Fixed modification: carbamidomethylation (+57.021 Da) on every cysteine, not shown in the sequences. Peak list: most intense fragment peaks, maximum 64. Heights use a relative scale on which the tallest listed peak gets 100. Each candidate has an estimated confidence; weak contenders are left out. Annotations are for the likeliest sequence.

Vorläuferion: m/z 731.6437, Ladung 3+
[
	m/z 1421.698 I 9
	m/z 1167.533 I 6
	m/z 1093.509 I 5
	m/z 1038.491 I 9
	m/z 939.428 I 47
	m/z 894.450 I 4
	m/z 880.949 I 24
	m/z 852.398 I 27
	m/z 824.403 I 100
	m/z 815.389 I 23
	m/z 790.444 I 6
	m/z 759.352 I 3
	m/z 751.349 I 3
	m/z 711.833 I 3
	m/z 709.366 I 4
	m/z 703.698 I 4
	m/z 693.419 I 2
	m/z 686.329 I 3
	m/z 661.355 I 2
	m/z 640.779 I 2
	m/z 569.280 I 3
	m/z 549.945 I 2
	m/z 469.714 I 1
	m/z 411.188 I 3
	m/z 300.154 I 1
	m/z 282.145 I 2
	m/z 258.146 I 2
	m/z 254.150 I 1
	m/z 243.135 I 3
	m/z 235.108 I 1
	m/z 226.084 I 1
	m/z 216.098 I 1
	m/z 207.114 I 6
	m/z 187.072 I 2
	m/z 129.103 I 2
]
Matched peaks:
207.114,a2
235.108,b2
569.280,y4
852.398,y7
939.428,y8
1038.491,y9
1167.533,y10
Ranked matches:
- SFNEGTNEM[Oxidation]EVSGPEHQER - 90%
Taxon: Toxoplasma gondii
Order not shown by the fragments: S1-F2, N3-M9, G13-E15, H16-R19

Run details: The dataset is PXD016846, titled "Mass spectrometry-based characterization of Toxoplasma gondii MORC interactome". Species listed for the study: Toxoplasma gondii RH and Toxoplasma gondii PRU. The study asks which proteins bind the Toxoplasma gondii MORC protein, a transcriptional repressor of sexual commitment. HA-Flag-tagged MORC was affinity purified from tachyzoites of two strains (RH and Pru, both lacking ku80), and the co-purified proteins were separated by gel and identified by tandem mass spectrometry. Sample details: genotype: HA-Flag-tagged MORC, ku80 knockout; material: parasite cell extract, affinity purified eluate gel band; treatment: anti-FLAG pull-down of MORC. Proteins were subjected to digestion with trypsin.